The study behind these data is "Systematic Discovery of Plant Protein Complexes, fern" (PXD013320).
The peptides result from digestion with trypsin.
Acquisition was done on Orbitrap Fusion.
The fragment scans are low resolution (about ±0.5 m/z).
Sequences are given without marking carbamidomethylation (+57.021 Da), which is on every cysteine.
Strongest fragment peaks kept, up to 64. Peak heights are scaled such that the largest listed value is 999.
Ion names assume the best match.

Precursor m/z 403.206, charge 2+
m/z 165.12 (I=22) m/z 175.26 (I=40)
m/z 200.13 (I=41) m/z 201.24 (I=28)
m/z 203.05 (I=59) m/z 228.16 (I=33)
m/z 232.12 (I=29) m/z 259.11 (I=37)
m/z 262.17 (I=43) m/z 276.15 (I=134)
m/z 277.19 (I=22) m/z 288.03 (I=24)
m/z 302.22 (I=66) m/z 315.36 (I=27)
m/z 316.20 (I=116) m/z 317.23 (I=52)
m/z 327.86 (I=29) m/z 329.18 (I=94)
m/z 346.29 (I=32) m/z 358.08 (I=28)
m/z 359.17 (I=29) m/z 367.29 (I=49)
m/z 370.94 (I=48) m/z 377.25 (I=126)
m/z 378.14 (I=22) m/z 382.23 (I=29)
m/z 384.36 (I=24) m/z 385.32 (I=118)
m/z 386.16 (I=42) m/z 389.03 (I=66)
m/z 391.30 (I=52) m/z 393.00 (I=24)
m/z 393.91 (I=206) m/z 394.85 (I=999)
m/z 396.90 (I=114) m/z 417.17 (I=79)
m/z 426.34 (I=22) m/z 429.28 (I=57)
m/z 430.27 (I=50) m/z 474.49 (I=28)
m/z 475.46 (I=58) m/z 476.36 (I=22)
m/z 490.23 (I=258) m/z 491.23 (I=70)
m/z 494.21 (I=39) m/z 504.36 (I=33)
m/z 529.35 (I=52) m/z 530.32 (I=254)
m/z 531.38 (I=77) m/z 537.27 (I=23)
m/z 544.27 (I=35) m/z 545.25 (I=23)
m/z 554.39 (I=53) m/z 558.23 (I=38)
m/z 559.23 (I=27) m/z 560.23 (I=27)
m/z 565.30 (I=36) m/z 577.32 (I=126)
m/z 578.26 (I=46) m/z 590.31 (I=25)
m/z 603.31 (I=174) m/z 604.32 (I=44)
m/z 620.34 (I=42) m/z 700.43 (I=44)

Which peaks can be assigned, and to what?
y2	262.17
y3	377.25
y4	490.23
y5	603.31
b2	203.05
b3	316.20
b4	429.28
b5	544.27
y3-H2O	359.17
y3 isotope	378.14
y4 isotope	491.23
y5 isotope	604.32

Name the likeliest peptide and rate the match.
SDILDSR (prob. 95%)

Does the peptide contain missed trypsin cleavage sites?
The peptide contains none.

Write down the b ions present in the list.
b2, b3, b4 and b5.

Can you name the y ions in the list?
y2, y3, y4 and y5.

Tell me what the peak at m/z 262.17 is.
The ion y2 accounts for m/z 262.17: the last 2 residues (SR), charge 1+.